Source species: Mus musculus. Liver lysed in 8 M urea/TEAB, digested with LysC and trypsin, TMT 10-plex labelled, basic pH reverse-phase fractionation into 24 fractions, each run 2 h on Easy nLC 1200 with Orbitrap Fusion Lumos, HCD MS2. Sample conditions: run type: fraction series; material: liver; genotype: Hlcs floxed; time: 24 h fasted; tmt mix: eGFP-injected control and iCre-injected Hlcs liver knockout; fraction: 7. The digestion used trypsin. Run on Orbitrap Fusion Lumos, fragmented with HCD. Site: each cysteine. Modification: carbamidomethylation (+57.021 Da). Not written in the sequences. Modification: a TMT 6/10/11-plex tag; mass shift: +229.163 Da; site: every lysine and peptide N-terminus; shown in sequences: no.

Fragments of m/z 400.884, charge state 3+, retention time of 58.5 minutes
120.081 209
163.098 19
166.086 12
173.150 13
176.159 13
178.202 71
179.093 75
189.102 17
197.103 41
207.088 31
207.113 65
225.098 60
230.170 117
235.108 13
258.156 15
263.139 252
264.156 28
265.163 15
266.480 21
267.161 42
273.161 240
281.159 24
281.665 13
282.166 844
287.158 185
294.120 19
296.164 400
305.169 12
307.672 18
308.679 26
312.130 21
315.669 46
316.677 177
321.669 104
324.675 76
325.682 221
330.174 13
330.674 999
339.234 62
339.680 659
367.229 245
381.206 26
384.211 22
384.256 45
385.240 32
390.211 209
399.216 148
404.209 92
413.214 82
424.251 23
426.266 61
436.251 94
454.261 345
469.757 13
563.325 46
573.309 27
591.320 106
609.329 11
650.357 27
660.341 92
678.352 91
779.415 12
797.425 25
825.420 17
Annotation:
166.086 y1 +F
263.139 y2 +P
367.229 b1 +H
454.261 b2 +S
591.320 b3 +H
296.164 b3++
678.352 b4 +S
339.680 b4++
825.420 b5 +F
413.214 b5++
469.757 b6++ +L
436.251 b2-H2O
573.309 b3-H2O
287.158 b3-H2O++
660.341 b4-H2O
330.674 b4-H2O++
404.209 b5-H2O++
339.234 a1
426.266 a2
563.325 a3
650.357 a4
797.425 a5
197.103 internal SH-CO
207.088 internal SH-H2O
207.113 internal SF-CO
225.098 internal SH
235.108 internal SF
294.120 internal SHS-H2O
312.130 internal SHS
120.081 immonium F
230.170 whole tag
Leading candidate: HSHSFLPF
Reliability: confident
Also possible: none
Modified residues: only the fixed ones; Molecular formula: C55[13C]4H82N13[15N]O13; Monoisotopic mass: 1199.6290 Da; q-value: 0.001; Precursor neutral mass: 1199.630 Da; Peptide ends: one end was not made by the enzyme; Order not shown by the fragments: none